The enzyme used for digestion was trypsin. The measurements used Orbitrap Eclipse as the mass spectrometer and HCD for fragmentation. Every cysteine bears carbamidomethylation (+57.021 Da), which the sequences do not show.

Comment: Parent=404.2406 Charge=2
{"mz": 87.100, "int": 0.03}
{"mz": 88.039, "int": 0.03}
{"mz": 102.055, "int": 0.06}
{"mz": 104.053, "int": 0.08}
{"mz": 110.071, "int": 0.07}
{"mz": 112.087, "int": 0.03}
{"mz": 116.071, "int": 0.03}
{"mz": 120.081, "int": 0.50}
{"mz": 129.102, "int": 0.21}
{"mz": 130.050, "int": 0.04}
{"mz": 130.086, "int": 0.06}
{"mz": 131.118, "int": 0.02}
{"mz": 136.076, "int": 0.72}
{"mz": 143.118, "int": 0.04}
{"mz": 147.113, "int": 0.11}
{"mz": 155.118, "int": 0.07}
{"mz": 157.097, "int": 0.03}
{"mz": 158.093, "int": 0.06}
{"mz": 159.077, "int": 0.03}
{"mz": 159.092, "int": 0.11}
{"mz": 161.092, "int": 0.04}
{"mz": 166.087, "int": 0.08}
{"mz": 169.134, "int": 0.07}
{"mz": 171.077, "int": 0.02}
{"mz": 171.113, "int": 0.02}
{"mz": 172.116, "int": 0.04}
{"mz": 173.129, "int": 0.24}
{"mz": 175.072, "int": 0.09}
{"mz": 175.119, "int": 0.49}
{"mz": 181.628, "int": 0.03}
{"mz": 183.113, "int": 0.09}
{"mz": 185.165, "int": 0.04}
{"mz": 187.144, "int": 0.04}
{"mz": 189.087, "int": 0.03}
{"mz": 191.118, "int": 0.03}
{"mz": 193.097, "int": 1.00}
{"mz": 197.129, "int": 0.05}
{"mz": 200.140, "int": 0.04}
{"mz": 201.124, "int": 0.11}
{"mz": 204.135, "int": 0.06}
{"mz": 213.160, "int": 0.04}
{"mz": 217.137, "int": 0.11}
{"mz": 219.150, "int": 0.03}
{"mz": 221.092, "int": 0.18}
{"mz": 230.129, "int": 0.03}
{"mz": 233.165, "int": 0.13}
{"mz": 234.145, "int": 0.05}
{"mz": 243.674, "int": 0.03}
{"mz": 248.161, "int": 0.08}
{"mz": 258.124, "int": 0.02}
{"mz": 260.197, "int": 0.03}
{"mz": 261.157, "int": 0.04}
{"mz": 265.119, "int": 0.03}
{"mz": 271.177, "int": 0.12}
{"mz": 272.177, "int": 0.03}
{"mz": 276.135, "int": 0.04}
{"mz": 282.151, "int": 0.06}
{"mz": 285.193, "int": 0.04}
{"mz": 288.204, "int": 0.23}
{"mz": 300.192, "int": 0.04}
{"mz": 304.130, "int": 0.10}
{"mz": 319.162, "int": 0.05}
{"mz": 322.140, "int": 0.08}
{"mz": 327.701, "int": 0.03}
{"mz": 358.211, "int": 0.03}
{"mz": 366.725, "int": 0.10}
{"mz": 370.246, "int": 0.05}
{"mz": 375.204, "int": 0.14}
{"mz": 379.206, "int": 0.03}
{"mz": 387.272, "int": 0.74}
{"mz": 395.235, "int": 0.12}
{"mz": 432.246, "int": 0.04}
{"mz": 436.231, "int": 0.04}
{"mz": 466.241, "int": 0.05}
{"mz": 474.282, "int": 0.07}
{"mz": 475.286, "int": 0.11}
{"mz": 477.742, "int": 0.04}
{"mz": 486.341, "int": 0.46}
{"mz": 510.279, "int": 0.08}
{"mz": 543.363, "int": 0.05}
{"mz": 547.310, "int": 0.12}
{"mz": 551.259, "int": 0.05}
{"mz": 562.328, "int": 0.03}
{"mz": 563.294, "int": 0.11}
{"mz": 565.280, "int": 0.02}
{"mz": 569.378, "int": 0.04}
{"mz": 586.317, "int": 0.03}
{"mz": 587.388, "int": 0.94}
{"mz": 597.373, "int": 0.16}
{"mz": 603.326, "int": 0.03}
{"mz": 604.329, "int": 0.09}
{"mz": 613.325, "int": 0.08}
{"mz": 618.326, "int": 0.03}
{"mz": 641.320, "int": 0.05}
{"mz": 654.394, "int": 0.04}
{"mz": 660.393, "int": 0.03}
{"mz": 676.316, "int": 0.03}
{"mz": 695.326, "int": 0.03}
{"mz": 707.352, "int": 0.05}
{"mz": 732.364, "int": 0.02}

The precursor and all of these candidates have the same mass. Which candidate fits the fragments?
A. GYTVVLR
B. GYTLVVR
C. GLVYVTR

A; GYTVVLR.

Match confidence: confident, 99%
Marked peaks: imm. R-NH3 = 112.087; imm. Y = 136.076; y1-NH3 = 158.093; int TV-CO = 173.129; y1 = 175.119; int TV-H2O = 183.113; int VL-CO = 185.165; a2 = 193.097; int TV = 201.124; int VL = 213.160; b2 = 221.092; y4++ = 243.674; int YT = 265.119; y2-NH3 = 271.177; y5-H2O++ = 285.193; y2 = 288.204; int TVV = 300.192; b3-H2O = 304.130; b3 = 322.140; y6-H2O++ = 366.725; y3-NH3 = 370.246; y3 = 387.272; parent-H2O++ = 395.235; y4 = 486.341; y5-H2O = 569.378; y5 = 587.388